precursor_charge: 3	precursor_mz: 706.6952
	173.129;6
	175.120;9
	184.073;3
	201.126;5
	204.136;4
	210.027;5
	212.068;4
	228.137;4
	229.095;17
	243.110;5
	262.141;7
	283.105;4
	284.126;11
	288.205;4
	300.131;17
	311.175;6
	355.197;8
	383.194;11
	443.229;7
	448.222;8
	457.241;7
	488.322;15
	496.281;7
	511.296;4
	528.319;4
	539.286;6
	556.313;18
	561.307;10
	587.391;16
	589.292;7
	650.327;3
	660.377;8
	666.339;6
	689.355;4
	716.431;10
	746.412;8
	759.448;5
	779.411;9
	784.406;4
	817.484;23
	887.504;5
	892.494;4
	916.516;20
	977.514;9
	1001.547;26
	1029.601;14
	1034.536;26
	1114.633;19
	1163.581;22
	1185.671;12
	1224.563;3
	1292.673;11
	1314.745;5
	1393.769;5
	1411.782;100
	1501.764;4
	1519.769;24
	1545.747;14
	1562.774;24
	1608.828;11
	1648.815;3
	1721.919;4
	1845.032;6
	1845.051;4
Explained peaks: 175.120 [y_1], 288.205 [y_2], 488.322 [y_4], 587.391 [y_5], 716.431 [y_6], 817.484 [y_7], 977.514 [y_8], 1034.536 [y_9], 1163.581 [y_10], 1562.774 [y_13], 201.126 [b_2], 443.229 [b_4], 556.313 [b_5], 784.406 [b_7], 1545.747 [y_13-NH3], 311.175 [b_3-H2O], 539.286 [b_5-NH3], 173.129 [a_2], 528.319 [a_5], 457.241 [internal TQNL]
Candidate peptides:
  VTQNLPMK[Carbamyl]EGC[Carbamidomethyl]TEVSLLR	fairly high, 90%
Theoretical neutral mass: 2117.0609 Da
Precursor mass error: +1.3 ppm
Intensity explained: 34%
Cleavages seen: 13 of 17
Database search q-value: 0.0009
Protein's organism: Homo sapiens
Order not fixed by the main ion series: V1-T2, Q3-N4, P6-M7, S15-L16

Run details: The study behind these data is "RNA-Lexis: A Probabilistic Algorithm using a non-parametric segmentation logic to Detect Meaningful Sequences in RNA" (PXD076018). The sample analysed here came from Homo sapiens. The proteins underwent trypsin digestion. The data come from Orbitrap Exploris 480. Note that fragments of known charge are reported as if singly charged.